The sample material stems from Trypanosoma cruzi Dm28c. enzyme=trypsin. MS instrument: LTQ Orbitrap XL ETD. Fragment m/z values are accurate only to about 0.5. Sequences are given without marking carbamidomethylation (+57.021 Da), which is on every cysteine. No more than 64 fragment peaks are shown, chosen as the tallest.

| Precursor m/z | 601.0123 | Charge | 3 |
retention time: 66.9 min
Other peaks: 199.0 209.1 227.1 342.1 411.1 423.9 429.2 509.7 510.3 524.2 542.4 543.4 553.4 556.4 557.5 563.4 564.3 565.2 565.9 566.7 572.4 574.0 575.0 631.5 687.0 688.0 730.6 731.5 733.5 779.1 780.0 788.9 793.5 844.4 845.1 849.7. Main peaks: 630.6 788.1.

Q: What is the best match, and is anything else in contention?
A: (+42.01)-ALDSLIQTAFRPVVTK (0.85)

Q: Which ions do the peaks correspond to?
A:
199.0 → a2
209.1 → b2-H2O
342.1 → b3
411.1 → b4-H2O
524.2 → b5-H2O
563.4 → y15 3+
574.0 → y10 2+
630.6 → y11 2+
687.0 → y12 2+
730.6 → y13 2+
779.1 → y14-H2O 2+
788.1 → y14 2+
844.4 → y15 2+

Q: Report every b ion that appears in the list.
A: b3.

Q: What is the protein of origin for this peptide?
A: Uncharacterized protein (TCDM_06825, V5BFQ6), residues 181 to 196.

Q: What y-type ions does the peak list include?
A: y10, y11, y12, y13, y14 and y15.

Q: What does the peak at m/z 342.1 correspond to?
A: The ion observed at m/z 342.1 is b3. It represents the first 3 residues (ALD), charge 1+.